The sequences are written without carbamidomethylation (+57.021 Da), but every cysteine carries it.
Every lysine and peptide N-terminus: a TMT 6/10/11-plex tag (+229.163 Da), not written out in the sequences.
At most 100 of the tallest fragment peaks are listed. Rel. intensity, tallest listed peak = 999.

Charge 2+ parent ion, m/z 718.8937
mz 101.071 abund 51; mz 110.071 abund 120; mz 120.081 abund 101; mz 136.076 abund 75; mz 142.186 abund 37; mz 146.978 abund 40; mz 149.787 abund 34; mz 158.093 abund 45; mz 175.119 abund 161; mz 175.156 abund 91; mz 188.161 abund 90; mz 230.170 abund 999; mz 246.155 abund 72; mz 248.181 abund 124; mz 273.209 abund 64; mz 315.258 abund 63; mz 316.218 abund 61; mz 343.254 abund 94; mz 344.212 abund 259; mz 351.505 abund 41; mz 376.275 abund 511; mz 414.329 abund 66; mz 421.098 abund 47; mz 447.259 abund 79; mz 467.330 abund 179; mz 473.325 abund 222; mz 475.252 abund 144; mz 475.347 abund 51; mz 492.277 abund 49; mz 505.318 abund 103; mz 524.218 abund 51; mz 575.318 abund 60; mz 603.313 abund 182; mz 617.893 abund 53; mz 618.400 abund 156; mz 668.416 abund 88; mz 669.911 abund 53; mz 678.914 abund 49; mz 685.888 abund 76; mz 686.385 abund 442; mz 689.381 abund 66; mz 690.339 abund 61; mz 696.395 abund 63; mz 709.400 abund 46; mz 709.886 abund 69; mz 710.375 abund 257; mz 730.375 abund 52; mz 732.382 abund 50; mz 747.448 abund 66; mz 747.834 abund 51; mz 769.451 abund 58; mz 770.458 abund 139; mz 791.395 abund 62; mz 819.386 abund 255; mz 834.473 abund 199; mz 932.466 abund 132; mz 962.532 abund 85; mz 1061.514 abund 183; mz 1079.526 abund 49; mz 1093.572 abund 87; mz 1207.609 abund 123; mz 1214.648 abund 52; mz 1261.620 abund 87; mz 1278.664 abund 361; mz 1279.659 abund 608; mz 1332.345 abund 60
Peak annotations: imm. Q = 101.071, whole tag = 230.170, a_1 = 316.218, b_1 = 344.212, y_1 = 376.275, a_2 = 447.259, b_2 = 475.252, y_2 = 505.318, a_3 = 575.318, b_3 = 603.313, y_3 = 618.400, b_4 = 690.339, prec-H2O^2+ = 709.886, prec-NH3^2+ = 710.375, y_4 = 747.448, a_5 = 791.395, b_5 = 819.386, y_5 = 834.473, b_6 = 932.466, y_6 = 962.532, b_7 = 1061.514, y_7 = 1093.572
Best candidate: NMQSELEK (99%)
PTMs: only the fixed ones; Molecular formula: C55[13C]8H107N13[15N]2O20S; Mass error: -1.3 ppm; Backbone bonds with an ion: 7 of 7

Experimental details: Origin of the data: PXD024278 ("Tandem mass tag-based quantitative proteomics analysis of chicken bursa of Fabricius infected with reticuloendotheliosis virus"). Sample species: Gallus gallus. Recorded for this sample: strain: specific-pathogen-free chicken; material: bursa of Fabricius; fraction: 5. The enzyme used for digestion was trypsin. Which instrument and fragmentation? Q Exactive Plus and HCD.